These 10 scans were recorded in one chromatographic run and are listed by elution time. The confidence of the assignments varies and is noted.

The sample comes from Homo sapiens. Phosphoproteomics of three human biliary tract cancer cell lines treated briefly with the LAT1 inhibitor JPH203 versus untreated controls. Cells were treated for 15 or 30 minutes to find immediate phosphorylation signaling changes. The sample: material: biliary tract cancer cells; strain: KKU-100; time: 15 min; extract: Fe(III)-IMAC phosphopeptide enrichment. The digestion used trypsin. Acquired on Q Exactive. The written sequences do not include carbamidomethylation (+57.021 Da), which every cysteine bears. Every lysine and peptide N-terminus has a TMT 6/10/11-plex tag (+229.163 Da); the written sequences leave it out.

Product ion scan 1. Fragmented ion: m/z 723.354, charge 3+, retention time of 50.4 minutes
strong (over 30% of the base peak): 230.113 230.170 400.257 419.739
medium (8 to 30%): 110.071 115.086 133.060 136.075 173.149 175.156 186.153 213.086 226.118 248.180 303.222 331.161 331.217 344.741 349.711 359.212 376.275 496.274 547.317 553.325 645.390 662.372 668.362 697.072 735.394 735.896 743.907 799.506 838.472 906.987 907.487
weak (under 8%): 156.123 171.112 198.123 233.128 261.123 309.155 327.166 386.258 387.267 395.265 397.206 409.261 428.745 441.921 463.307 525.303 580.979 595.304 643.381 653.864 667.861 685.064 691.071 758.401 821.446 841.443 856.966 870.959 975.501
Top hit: TPNRAS[+79.9663]PRPYYPQTPN
Assignment confidence: 0.80
Peak assignments: [(133.060, "y1+"), (136.075, "immonium Y"), (213.086, "y2-NH3+"), (230.113, "y2+"), (230.170, "tag ion"), (303.222, "a1+"), (309.155, "int. PQT-H2O"), (327.166, "int. PQT"), (331.161, "y3+"), (331.217, "b1+"), (349.711, "b4++"), (419.739, "b6-H3PO4++"), (595.304, "b8++"), (838.472, "b6-H3PO4+")]

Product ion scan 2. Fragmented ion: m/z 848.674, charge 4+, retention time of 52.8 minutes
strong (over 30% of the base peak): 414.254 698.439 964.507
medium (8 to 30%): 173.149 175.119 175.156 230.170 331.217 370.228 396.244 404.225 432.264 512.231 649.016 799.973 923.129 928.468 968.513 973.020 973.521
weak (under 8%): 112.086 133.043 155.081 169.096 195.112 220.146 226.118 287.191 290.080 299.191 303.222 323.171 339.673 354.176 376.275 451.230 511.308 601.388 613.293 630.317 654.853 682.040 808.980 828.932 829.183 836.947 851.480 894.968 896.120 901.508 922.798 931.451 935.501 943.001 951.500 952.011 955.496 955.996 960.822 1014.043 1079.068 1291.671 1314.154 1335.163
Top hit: TT[+79.9663]PPPGAQCEVPASPQRPSRPGALPEQTR
Assignment confidence: 0.85
Calculated mass: 3390.6707 Da
Peak assignments: [(112.086, "immonium R-NH3"), (133.043, "immonium C(cam)"), (155.081, "int. PG"), (169.096, "int. PA"), (175.119, "y1+"), (195.112, "int. PP"), (226.118, "int. PQ"), (230.170, "tag ion"), (290.080, "int. CE"), (303.222, "a1+"), (323.171, "int. PPGA"), (331.217, "b1+"), (354.176, "int. PGAQ"), (404.225, "y3+"), (414.254, "b2-H3PO4+"), (451.230, "int. PPGAQ"), (511.308, "b3-H3PO4+"), (512.231, "b2+"), (613.293, "y5-NH3+"), (630.317, "y5+"), (649.016, "y18+++"), (654.853, "y12++"), (682.040, "y19+++"), (836.947, "y15-NH3++"), (896.120, "y25+++"), (928.468, "y26+++"), (931.451, "b7+"), (960.822, "y27+++"), (964.507, "y18-NH3++"), (968.513, "y9+"), (973.020, "y18++"), (973.521, "y18++ 13C"), (1014.043, "y19-NH3++"), (1291.671, "y12-NH3+"), (1335.163, "y25-NH3++")]

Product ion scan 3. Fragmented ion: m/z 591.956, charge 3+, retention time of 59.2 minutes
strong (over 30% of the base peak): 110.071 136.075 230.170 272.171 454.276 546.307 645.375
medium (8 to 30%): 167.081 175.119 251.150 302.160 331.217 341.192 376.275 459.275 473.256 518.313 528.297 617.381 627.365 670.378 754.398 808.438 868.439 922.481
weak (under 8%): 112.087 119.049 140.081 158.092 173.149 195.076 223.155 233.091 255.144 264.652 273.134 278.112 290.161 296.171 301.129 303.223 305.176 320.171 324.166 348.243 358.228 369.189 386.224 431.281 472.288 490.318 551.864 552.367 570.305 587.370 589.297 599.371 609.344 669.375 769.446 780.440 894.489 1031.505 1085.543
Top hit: TQSVYNYHLS[+79.9663]PR
Assignment confidence: 0.99
Calculated mass: 1772.8450 Da
Peak assignments: [(110.071, "immonium H"), (112.087, "immonium R-NH3"), (136.075, "immonium Y"), (158.092, "y1-NH3+"), (175.119, "y1+"), (223.155, "int. HL-CO"), (230.170, "tag ion"), (251.150, "int. HL"), (255.144, "y2-NH3+"), (272.171, "y2+"), (273.134, "int. YH-CO"), (278.112, "int. YN"), (296.171, "y5-H3PO4++"), (301.129, "int. YH"), (303.223, "a1+"), (331.217, "b1+"), (341.192, "y3-H3PO4+"), (431.281, "a2+"), (454.276, "y4-H3PO4+"), (459.275, "b2+"), (518.313, "a3+"), (528.297, "b3-H2O+"), (546.307, "b3+"), (617.381, "a4+"), (627.365, "b4-H2O+"), (645.375, "b4+"), (754.398, "y6-H3PO4+"), (780.440, "a5+"), (808.438, "b5+"), (868.439, "y7-H3PO4+"), (894.489, "a6+"), (922.481, "b6+"), (1031.505, "y8-H3PO4+"), (1085.543, "b7+")]

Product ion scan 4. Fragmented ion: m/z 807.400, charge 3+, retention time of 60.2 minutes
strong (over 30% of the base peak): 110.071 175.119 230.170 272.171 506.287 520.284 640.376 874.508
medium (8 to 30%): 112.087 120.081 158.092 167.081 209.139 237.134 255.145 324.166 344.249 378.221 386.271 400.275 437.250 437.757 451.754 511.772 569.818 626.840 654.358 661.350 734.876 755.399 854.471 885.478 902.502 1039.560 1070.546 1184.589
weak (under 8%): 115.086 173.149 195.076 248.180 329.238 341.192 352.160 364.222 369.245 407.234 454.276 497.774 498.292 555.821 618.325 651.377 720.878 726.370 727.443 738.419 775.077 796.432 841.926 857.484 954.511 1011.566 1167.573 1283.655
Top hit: RPGQSFHVNSEVN[+0.9840]S[+79.9663]VLSPR
Assignment confidence: 0.90
Calculated mass: 2419.1848 Da
Peak assignments: [(110.071, "immonium H"), (112.087, "immonium R-NH3"), (120.081, "immonium F"), (158.092, "y1-NH3+"), (175.119, "y1+"), (209.139, "int. HV-CO"), (230.170, "tag ion"), (237.134, "int. HV"), (255.145, "y2-NH3+"), (272.171, "y2+"), (341.192, "y3-H2O+"), (378.221, "b5++"), (386.271, "b1+"), (451.754, "b6++"), (454.276, "y4-H2O+"), (511.772, "b7-NH3++"), (520.284, "b7++"), (569.818, "b8++"), (618.325, "b9-NH3++"), (626.840, "b9++"), (640.376, "y6-H3PO4+"), (651.377, "b4-NH3+"), (661.350, "b10-H2O++"), (726.370, "b11-NH3++"), (734.876, "b11++"), (755.399, "y7-H3PO4+"), (841.926, "b13++"), (854.471, "y8-H3PO4+"), (874.508, "a6+"), (885.478, "b6-NH3+"), (902.502, "b6+"), (1011.566, "a7+"), (1039.560, "b7+"), (1070.546, "y10-H3PO4+"), (1184.589, "y11-H3PO4+"), (1283.655, "y12-H3PO4+")]

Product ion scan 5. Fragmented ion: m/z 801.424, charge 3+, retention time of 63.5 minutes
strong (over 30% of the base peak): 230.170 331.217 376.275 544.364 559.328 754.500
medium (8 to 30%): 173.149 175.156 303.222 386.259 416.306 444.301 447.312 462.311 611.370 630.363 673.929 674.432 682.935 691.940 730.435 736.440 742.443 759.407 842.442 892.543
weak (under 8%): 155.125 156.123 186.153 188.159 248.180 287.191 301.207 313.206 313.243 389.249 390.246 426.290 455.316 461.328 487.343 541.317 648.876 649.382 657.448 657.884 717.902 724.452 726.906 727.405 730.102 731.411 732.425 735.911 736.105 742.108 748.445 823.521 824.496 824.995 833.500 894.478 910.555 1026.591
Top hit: TLNAET[+79.9663]PKSS[+79.9663]PLPAK with an M+1 precursor
Assignment confidence: 0.85
Other contenders: TLNAET[+79.9663]PKS[+79.9663]SPLPAK with an M+1 precursor 0.10
These differ only in where the modification sits.
Calculated mass: 2400.2675 Da
Peak assignments (top candidate): [(230.170, "tag ion"), (303.222, "a1+"), (331.217, "b1+"), (376.275, "y1+"), (416.306, "a2+"), (426.290, "b2-H2O+"), (444.301, "b2+"), (447.312, "y2+"), (541.317, "b3-NH3+"), (544.364, "y3+"), (611.370, "b4-H2O+"), (657.448, "y4+"), (682.935, "y9-H3PO4++"), (754.500, "y5+"), (823.521, "y6-H3PO4+"), (910.555, "y7-H3PO4+")]

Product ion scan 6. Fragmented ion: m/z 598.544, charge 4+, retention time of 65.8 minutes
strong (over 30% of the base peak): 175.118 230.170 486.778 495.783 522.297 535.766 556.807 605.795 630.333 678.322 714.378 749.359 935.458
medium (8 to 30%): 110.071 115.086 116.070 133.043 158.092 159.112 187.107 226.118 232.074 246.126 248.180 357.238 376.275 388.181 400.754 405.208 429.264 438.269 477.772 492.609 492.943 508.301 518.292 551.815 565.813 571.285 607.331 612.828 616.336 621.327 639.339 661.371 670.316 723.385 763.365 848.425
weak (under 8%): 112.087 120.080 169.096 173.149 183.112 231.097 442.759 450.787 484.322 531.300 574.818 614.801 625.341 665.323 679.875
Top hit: KGSSGN[+0.9840]AS[+79.9663]EVSVACLTER
Assignment confidence: 0.90
Calculated mass: 2390.1555 Da
Peak assignments: [(112.087, "immonium R-NH3"), (133.043, "immonium C(cam)"), (158.092, "y1-NH3+"), (159.112, "int. VS-CO"), (169.096, "int. VS-H2O"), (175.118, "y1+"), (187.107, "int. VS"), (230.170, "tag ion"), (231.097, "int. TE"), (232.074, "int. AC"), (357.238, "b3-H2O++"), (388.181, "y3-NH3+"), (400.754, "b4-H2O++"), (405.208, "y3+"), (429.264, "b5-H2O++"), (438.269, "b5++"), (486.778, "b6-H2O++"), (495.783, "b6++"), (518.292, "y4+"), (522.297, "b7-H2O++"), (531.300, "b7++"), (565.813, "b8-H3PO4++"), (605.795, "b8-H2O++"), (614.801, "b8++"), (630.333, "b9-H3PO4++"), (670.316, "b9-H2O++"), (678.322, "y5+"), (723.385, "b11-H3PO4++"), (749.359, "y6+"), (763.365, "b11-H2O++"), (848.425, "y7+"), (935.458, "y8+")]

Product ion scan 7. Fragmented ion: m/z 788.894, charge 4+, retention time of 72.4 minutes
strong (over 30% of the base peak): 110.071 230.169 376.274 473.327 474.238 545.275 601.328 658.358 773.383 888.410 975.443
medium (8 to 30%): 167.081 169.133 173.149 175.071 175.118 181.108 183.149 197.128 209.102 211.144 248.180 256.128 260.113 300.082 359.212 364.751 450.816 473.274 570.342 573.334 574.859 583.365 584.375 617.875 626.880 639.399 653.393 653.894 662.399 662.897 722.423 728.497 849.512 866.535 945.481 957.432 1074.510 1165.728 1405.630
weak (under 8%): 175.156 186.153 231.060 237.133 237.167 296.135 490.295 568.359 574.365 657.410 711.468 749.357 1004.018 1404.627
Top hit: EDALDDNVSSSSVHDSPLASS[+79.9663]PVRK with an M+2 precursor
Assignment confidence: 0.55
Other contenders: EDALDDNVSSSSVHDSPLAS[+79.9663]SPVRK with an M+2 precursor 0.30
These differ only in where the modification sits.
Peak assignments (top candidate): [(110.071, "immonium H"), (230.169, "tag ion"), (359.212, "b1+"), (364.751, "y4++"), (376.274, "y1+"), (474.238, "b2+"), (545.275, "b3+"), (583.365, "y9-H3PO4++"), (626.880, "y10-H3PO4++"), (658.358, "b4+"), (711.468, "y4-NH3+"), (728.497, "y4+"), (773.383, "b5+"), (888.410, "b6+"), (1165.728, "y9-H3PO4+")]

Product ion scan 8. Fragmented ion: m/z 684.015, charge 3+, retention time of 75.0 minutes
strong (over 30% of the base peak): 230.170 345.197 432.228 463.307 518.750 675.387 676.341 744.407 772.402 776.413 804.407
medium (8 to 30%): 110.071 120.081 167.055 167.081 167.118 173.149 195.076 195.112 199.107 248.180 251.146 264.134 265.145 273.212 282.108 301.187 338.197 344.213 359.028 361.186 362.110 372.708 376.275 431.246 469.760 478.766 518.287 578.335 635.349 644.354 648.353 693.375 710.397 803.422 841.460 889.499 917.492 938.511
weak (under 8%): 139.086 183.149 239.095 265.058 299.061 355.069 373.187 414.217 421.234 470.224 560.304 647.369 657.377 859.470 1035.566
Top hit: NSPFQIPPPS[+79.9663]PDSK with an M+1 precursor
Assignment confidence: 0.85
Calculated mass: 2048.0386 Da
Peak assignments: [(120.081, "immonium F"), (230.170, "tag ion"), (338.197, "y4++"), (344.213, "b1+"), (362.110, "int. PPS[+79.9663]"), (372.708, "y5-H3PO4++"), (373.187, "int. PFQ"), (376.275, "y1+"), (414.217, "b2-NH3+"), (421.234, "y6-H3PO4++"), (431.246, "b2+"), (463.307, "y2+"), (469.760, "y7-H3PO4++"), (470.224, "y6++"), (518.287, "y8-H3PO4++"), (518.750, "y7++"), (578.335, "y3+"), (657.377, "y4-H2O+"), (675.387, "y4+"), (744.407, "y5-H3PO4+"), (803.422, "b5+"), (841.460, "y6-H3PO4+"), (938.511, "y7-H3PO4+"), (1035.566, "y8-H3PO4+")]

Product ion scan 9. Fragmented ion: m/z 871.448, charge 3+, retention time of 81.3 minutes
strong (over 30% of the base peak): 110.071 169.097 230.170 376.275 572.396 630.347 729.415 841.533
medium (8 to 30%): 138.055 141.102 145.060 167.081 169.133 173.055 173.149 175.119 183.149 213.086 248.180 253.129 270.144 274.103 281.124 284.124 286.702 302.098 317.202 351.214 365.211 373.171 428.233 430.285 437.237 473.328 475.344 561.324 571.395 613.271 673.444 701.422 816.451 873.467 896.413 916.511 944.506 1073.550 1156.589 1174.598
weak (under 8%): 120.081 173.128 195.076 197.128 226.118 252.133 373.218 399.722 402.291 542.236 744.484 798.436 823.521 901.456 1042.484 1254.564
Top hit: SLMS[+79.9663]VSGAETVN[+0.9840]GEVPATPVK
Assignment confidence: 0.70
Other contenders: SLMS[+79.9663]VSGAETVNGEVPATPVK with an M+1 precursor 0.20
The 1 Da shift has two readings: isotope or deamidation.
Peak assignments (top candidate): [(141.102, "int. PA-CO"), (145.060, "int. SG"), (169.097, "int. PA"), (169.133, "int. VP-CO"), (173.055, "int. N[+0.9840]G"), (197.128, "int. VP"), (230.170, "tag ion"), (252.133, "int. PAT-H2O"), (270.144, "int. PAT"), (286.702, "y3++"), (302.098, "int. N[+0.9840]GE"), (317.202, "b1+"), (373.171, "int. TVN[+0.9840]G"), (376.275, "y1+"), (402.291, "a2+"), (430.285, "b2+"), (475.344, "y2+"), (561.324, "b3+"), (572.396, "y3+"), (630.347, "b4-H3PO4+"), (673.444, "y4+"), (729.415, "b5-H3PO4+"), (744.484, "y5+"), (816.451, "b6-H3PO4+"), (823.521, "y6-H2O+"), (841.533, "y6+"), (873.467, "b7-H3PO4+"), (896.413, "b6-H2O+"), (944.506, "b8-H3PO4+"), (1042.484, "b8+"), (1073.550, "b9-H3PO4+"), (1174.598, "b10-H3PO4+"), (1254.564, "b10-H2O+")]

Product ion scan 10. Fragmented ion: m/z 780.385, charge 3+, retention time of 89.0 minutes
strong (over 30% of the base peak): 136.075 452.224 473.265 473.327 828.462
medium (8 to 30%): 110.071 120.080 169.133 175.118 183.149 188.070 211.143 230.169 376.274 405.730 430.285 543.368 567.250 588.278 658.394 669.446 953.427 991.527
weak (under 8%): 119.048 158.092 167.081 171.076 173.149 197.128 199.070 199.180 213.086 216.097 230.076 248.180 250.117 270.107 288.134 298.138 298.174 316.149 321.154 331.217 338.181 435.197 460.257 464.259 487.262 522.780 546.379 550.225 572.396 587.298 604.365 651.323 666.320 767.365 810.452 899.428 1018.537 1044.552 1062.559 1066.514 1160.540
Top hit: TVLDTS[+79.9663]YALIGETVN[+0.9840]NYR
Assignment confidence: 0.90
Calculated mass: 2338.1297 Da
Peak assignments: [(136.075, "immonium Y"), (158.092, "y1-NH3+"), (175.118, "y1+"), (230.076, "int. N[+0.9840]N"), (230.169, "tag ion"), (298.138, "int. TVN[+0.9840]-H2O"), (316.149, "int. TVN[+0.9840]"), (321.154, "y2-NH3+"), (331.217, "b1+"), (338.181, "y2+"), (430.285, "b2+"), (435.197, "y3-NH3+"), (452.224, "y3+"), (543.368, "b3+"), (550.225, "y4-NH3+"), (567.250, "y4+"), (658.394, "b4+"), (666.320, "y5+"), (767.365, "y6+"), (828.462, "b6-H3PO4+"), (953.427, "y8+"), (991.527, "b7-H3PO4+"), (1062.559, "b8-H3PO4+"), (1066.514, "y9+"), (1160.540, "b8+")]